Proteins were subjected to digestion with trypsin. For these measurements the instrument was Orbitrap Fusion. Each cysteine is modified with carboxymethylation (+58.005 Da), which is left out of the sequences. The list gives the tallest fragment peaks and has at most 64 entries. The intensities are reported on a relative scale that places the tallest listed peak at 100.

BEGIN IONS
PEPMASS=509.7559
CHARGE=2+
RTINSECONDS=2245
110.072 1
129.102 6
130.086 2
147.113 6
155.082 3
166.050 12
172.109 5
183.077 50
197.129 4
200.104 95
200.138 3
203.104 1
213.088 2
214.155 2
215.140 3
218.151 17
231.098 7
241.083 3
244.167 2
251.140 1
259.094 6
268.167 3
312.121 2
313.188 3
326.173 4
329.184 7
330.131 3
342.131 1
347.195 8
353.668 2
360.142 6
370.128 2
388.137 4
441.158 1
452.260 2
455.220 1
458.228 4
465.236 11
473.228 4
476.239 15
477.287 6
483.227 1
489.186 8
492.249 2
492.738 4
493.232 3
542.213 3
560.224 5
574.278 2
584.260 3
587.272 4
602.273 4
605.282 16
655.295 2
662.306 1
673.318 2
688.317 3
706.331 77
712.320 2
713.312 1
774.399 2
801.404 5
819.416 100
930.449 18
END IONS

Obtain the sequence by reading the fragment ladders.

The precursor's neutral mass is 1017.497 Da, given m/z 509.7559 and charge 2+.

y-ion series, C-terminus onward, starting at 19.018 (water plus a proton):
y1 147.113: +128.095 = K
y2 218.151: +71.038 = A
y3 347.195: +129.044 = E
y4 476.239: +129.044 = E
y5 605.282: +129.043 = E
y6 706.331: +101.049 = T
y7 819.416: +113.085 = L/I
Beyond the last y ion, up to the whole peptide (MH+): 199.09 = a mass that would fit A + Q

Starting from a proton (1.007), the b series reads from the N-terminus:
b2 200.104: +199.097 = a mass that would fit A + Q
b3 313.188: +113.084 = L/I

Combined: [199.097]LTEEEAK. These steps give only the mass of each gap. L = Leu or Ile.

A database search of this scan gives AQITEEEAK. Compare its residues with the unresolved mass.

- AQ: calculated 199.096, observed 199.097
Peptide mass: 1017.498 Da (calculated).

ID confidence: confident
Fragment ions: y1-18 (129.102), y1-17 (130.086), y1 (147.113), a2 (172.109), b2-17 (183.077), internal-IT-18 (197.129), b2 (200.104), y2-18 (200.138), internal-TE-28 (203.104), internal-TE-18 (213.088), internal-IT (215.140), y2 (218.151), internal-TE (231.098), internal-EE-18 (241.083), internal-EE (259.094), internal-EEA-18 (312.121), b3 (313.188), y3-18 (329.184), internal-EEA (330.131), internal-TEE-18 (342.131), y3 (347.195), y6^2+ (353.668), internal-TEE (360.142), internal-EEE-18 (370.128), internal-EEE (388.137), y4-18 (458.228), y8-18^2+ (465.236), internal-ITEE (473.228), y4 (476.239), internal-TEEE (489.186), y5-18 (587.272), y5 (605.282), b6-17 (655.295), y6-18 (688.317), y6 (706.331), y7-18 (801.404), y7 (819.416), y8-17 (930.449)